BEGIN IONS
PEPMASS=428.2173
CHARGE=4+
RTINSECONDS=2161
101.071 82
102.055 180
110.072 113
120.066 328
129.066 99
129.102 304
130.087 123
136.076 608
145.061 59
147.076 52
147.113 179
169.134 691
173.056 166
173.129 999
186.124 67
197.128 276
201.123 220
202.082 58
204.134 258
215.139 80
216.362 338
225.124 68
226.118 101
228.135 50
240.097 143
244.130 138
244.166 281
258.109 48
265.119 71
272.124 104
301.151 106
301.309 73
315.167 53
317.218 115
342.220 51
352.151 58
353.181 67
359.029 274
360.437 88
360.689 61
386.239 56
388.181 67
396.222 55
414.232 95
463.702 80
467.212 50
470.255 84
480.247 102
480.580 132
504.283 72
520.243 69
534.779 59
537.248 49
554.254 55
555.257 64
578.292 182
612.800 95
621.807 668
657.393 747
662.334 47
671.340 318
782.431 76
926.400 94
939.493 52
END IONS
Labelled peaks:
621.807	y11²⁺
671.340	y12²⁺
129.102	y1-H2O
204.134	y2
578.292	y10²⁺
102.055	imm(E)
147.113	y1
173.056	b2
244.130	a3
480.580	y13³⁺+i
130.087	y1-NH3
317.218	y3
110.072	imm(H)
272.124	b3
480.247	y13³⁺
612.800	y11-H2O²⁺
360.437	y13⁴⁺
470.255	y8²⁺
186.124	y2-H2O
360.689	y13⁴⁺+i
534.779	y9²⁺
145.061	a2
939.493	y8
662.334	y12-H2O²⁺
Peptide call: DGVPVSSEAERHELGK (confidence 99%)
Chemical formula: C71H116N22O27
Monoisotopic mass: 1708.8380 Da
Mass error: +1.2 ppm
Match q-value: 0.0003
Source protein: Endoplasmic reticulum-Golgi intermediate compartment protein 3 (Ergic3, Q9CQE7)
Position in protein: 111-126
Neutral mass: 1708.840 Da
Order not shown by the fragments: D1-G2, A9-E13

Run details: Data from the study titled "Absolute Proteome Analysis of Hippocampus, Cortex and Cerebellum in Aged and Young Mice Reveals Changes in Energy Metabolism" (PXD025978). The sample was sourced from Mus musculus. Label-free total protein approach proteomics comparing young (1 month) and aged (22 month) mouse brains. Hippocampus, frontal cortex and cerebellum from five animals per age group were analysed to assess age-related changes in energy metabolism and neurotransmission proteins. The sample: strain: C57BL/10J; extract: SDS lysate, MED FASP LysC and trypsin digest. Cleavage enzyme: trypsin. Measured on Q Exactive HF (HCD).